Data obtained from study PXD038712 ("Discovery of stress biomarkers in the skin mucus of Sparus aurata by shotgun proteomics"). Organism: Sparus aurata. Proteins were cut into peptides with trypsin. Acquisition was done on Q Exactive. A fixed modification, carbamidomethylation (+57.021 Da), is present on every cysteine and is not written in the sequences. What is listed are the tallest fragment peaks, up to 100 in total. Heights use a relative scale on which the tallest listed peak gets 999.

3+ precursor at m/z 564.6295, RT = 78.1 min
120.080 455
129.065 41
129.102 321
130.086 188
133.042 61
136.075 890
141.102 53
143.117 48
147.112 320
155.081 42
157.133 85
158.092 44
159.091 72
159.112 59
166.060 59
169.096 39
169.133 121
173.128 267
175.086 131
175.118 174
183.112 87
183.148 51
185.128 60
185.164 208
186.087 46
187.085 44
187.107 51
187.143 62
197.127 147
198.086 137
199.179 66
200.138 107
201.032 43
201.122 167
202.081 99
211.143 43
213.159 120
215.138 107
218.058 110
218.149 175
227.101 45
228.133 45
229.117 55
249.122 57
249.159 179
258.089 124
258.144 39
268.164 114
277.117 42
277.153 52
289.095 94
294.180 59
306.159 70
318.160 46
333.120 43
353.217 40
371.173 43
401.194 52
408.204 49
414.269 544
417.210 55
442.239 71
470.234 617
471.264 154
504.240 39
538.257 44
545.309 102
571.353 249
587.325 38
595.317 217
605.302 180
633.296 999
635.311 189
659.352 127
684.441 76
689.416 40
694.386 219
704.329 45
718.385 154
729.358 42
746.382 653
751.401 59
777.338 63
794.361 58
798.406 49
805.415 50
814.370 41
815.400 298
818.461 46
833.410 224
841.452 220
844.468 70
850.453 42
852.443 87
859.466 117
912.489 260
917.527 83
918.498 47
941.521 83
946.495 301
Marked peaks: 129.102: y1-H2O; 130.086: y1-NH3; 136.075: Y immonium; 147.112: y1; 159.112: y3²⁺; 169.133: int PV-CO; 197.127: int PV; 200.138: y2-H2O; 201.122: y2-NH3; 202.081: int SN; 218.149: y2; 227.101: int PE; 249.159: int YI-CO; 268.164: int PVA; 277.153: int YI; 333.120: int SNM; 408.204: b7-H2O²⁺; 414.269: y4; 417.210: b7²⁺; 442.239: a4; 470.234: b4; 545.309: y5; 605.302: a5; 633.296: b5; 659.352: y6; 718.385: a6; 729.358: b6-NH3; 746.382: b6; 805.415: a7; 815.400: b7-H2O; 833.410: b7; 841.452: y8-H2O; 859.466: y8; 918.498: a8; 946.495: b8
Match: RSPEYISLSNMPVAK [99%]
Modifications: none
Mass error: -2.7 ppm
Share of listed intensity explained: 57%
From protein: Aminopeptidase (erap2, A0A671VRM2)
Protein's organism: Sparus aurata
Measured neutral mass: 1690.867 Da
Order taken from the database: R1-E4